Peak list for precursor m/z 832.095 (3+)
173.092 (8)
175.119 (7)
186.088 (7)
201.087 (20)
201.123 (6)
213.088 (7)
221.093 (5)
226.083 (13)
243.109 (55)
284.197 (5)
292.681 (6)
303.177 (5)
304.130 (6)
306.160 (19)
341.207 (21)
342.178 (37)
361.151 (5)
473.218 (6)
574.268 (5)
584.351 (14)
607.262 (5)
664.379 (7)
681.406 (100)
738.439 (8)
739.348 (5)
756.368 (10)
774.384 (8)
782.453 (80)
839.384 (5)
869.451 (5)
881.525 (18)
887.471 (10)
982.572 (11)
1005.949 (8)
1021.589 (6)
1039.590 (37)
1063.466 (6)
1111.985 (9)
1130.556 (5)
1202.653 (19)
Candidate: NQVMTSLIGQGYYGTVTPPAIQR
Posterior probability: 99%
Modified residues: none; Formula: C110H176N30O34S; Bonds covered: 15 of 22; From protein: Glycine dehydrogenase (decarboxylating) (gcvP, A1B4J2); Species: Paracoccus denitrificans; Precursor neutral mass: 2493.263 Da
Ions assigned:
173.092 (8) none
175.119 (7) y1
186.088 (7) int. GQ
201.087 (20) none
201.123 (6) int. SL
213.088 (7) none
221.093 (5) int. GY
226.083 (13) b2-NH3
243.109 (55) b2
284.197 (5) int. LIG
292.681 (6) y5²⁺
303.177 (5) y2
304.130 (6) none
306.160 (19) none
341.207 (21) y6²⁺
342.178 (37) b3
361.151 (5) none
473.218 (6) b4
574.268 (5) b5
584.351 (14) y5
607.262 (5) none
664.379 (7) y6-NH3
681.406 (100) y6
738.439 (8) none
739.348 (5) none
756.368 (10) b7-H2O
774.384 (8) b7
782.453 (80) y7
839.384 (5) none
869.451 (5) b8-H2O
881.525 (18) y8
887.471 (10) b8
982.572 (11) y9
1005.949 (8) none
1021.589 (6) y10-H2O
1039.590 (37) y10
1063.466 (6) none
1111.985 (9) none
1130.556 (5) none
1202.653 (19) y11

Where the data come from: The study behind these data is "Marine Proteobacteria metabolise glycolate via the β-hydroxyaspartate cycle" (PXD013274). The specimen is from Paracoccus denitrificans PD1222. Recorded for this sample: strain: PD1222; material: cells; time: mid-exponential phase; extract: SDS lysate, tryptic peptides (SP3). Protease: trypsin. MS/MS acquired on Q Exactive.